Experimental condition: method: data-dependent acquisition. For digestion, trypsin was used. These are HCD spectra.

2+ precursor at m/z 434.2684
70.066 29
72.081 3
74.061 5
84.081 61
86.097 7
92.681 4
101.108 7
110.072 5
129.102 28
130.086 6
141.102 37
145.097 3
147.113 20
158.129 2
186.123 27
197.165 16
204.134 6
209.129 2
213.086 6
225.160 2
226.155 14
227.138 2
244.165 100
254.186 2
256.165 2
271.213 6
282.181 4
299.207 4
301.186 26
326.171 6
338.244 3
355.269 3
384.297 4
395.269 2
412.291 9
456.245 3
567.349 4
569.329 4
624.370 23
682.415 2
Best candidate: [Carbamidomethyl]-KILPDPK
Probability correct: 45%
Not ruled out: K[Carbamidomethyl]ILPDPK (confidence 40%)
Fragment annotation, assuming the first: imm P = 70.07 | imm K-NH3 = 84.08 | imm L/I = 86.10 | imm K = 101.11 | y1-H2O = 129.10 | y1-NH3 = 130.09 | y1 = 147.11 | a1 = 158.13 | b1 = 186.12 | int(PD) = 213.09 | y2-H2O = 226.16 | y2-NH3 = 227.14 | y2 = 244.17 | a2 = 271.21 | b2-NH3 = 282.18 | b2 = 299.21 | int(LPD) = 326.17 | a3 = 384.30 | b3-NH3 = 395.27 | b3 = 412.29 | y4 = 456.25 | y5 = 569.33 | b5 = 624.37 | y6 = 682.42